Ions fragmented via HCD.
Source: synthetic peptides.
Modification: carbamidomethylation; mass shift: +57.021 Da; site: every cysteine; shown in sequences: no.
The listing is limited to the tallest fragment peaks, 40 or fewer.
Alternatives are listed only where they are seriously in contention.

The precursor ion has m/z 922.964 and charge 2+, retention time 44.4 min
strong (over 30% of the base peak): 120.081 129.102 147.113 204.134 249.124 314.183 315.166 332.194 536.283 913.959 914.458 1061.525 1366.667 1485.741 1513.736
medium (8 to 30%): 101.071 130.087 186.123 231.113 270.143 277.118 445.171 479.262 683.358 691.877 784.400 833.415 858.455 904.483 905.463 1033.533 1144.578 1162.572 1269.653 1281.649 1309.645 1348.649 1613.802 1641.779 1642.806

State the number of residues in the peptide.
It contains 16 residues.

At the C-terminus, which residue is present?
K, that is, lysine.

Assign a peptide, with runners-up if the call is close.
EFADLTRVETFGFQGK (confidence 99%)

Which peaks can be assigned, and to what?
imm(Q) 101.071, imm(F) 120.081, y1-H2O 129.102, y1-NH3 130.087, y1 147.113, y2-H2O 186.123, y2 204.134, a2 249.124, b2 277.118, y3-H2O 314.183, y3-NH3 315.166, y3 332.194, b4-H2O 445.171, y4 479.262, y5 536.283, y6 683.358, y12(2+) 691.877, y7 784.400, b7 833.415, precursor-H2O(2+) 913.959, precursor-NH3(2+) 914.458, a9 1033.533, b9 1061.525, b10 1162.572, y11 1269.653, a11 1281.649, b11 1309.645, b12-H2O 1348.649, b12 1366.667, a13 1485.741, b13 1513.736, a14 1613.802, b14 1641.779

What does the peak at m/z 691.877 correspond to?
That peak, m/z 691.877, is y12(2+): the last 12 residues (LTRVETFGFQGK), charge 2+.

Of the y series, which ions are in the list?
y1, y2, y3, y4, y5, y6, y7, y11 and y12.

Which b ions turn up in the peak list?
b2, b7, b9, b10, b11, b12, b13 and b14.